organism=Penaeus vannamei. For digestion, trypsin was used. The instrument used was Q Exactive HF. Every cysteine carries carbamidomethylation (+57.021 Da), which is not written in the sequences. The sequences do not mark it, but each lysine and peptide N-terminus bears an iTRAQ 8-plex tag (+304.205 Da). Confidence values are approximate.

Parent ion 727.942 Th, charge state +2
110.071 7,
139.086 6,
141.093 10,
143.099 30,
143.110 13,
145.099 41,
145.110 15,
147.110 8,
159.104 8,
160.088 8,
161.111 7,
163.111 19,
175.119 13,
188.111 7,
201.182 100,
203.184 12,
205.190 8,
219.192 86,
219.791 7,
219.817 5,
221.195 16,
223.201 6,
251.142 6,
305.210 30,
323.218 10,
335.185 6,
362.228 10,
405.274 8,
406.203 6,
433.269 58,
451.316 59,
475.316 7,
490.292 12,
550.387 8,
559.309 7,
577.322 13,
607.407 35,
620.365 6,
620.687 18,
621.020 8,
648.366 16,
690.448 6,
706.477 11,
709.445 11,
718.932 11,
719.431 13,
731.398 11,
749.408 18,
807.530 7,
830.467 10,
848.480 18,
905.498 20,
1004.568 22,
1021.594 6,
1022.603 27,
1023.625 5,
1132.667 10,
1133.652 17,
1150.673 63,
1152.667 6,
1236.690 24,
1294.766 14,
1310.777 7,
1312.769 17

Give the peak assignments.
y1 at 451.316, y2 at 550.387, y3 at 607.407, y4 at 706.477, y5 at 807.530, y8 at 1022.603, b1 at 433.269, b2 at 490.292, b3 at 577.322, b4 at 648.366, b5 at 749.408, b6 at 848.480, b7 at 905.498, b8 at 1004.568, b3-H2O at 559.309, b5-H2O at 731.398, b6-H2O at 830.467, a1 at 405.274, a4 at 620.365, precursor-H2O^2 at 718.932, precursor-NH3^2 at 719.431, cleaved tag at 305.210

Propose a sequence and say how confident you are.
  QGSATVGVK (99%)

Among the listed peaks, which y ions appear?
y1, y2, y3, y4, y5 and y8.

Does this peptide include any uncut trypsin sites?
None were missed.

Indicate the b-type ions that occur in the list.
b1, b2, b3, b4, b5, b6, b7 and b8.

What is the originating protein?
Proteasome subunit alpha type (C7M84_005463, A0A3R7MGN6), residues 31 to 39.